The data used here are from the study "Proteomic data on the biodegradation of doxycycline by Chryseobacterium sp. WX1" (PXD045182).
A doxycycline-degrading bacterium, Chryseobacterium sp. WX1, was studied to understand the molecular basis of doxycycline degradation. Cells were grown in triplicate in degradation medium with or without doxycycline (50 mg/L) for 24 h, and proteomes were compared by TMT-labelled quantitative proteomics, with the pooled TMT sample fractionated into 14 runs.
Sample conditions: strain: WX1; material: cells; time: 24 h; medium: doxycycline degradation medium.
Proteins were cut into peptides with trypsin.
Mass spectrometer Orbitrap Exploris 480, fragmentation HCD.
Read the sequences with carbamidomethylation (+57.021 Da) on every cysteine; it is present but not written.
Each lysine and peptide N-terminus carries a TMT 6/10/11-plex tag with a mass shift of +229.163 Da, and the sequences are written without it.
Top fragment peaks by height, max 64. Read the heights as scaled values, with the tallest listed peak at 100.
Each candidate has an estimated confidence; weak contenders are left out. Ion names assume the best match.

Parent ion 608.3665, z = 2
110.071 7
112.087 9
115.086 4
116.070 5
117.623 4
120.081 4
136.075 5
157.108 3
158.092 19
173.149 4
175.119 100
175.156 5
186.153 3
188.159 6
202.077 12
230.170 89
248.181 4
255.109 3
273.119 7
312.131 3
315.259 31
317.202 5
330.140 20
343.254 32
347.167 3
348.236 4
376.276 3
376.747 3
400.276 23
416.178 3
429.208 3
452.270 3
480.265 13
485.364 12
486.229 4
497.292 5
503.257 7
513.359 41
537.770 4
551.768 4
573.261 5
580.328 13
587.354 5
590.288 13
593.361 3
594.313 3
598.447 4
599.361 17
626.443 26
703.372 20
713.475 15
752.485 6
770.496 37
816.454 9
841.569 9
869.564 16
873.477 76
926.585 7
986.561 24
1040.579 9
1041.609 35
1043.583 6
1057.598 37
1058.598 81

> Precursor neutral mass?
It is 1214.718 Da, since (m/z − 1.00728) × 2 gives that value.

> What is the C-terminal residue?
Arginine, R.

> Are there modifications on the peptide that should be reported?
No reportable modification.

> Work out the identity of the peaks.
112.09	immonium R-NH3
157.11	y1-H2O
158.09	y1-NH3
175.12	y1
230.17	whole tag
273.12	y2-NH3
315.26	a1
330.14	y3-NH3
343.25	b1
347.17	y3
400.28	b2
429.21	y4-NH3
485.36	a3
486.23	y5-NH3
503.26	y5
513.36	b3
573.26	y6-NH3
590.29	y6
598.45	a4
599.36	prec-H2O++
626.44	b4
703.37	y7
713.48	b5
752.49	b6-H2O
770.50	b6
816.45	y8
841.57	a7
869.56	b7
873.48	y9
926.59	b8
1041.61	b9

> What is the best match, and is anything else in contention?
IGIISGVGDR
Posterior probability: 0.99

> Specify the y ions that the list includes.
y1, y3, y5, y6, y7, y8 and y9.

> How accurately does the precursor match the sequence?
Referenced to the computed m/z of 608.3666, the error is -0.1 ppm.

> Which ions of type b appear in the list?
b1, b2, b3, b4, b5, b6, b7, b8 and b9.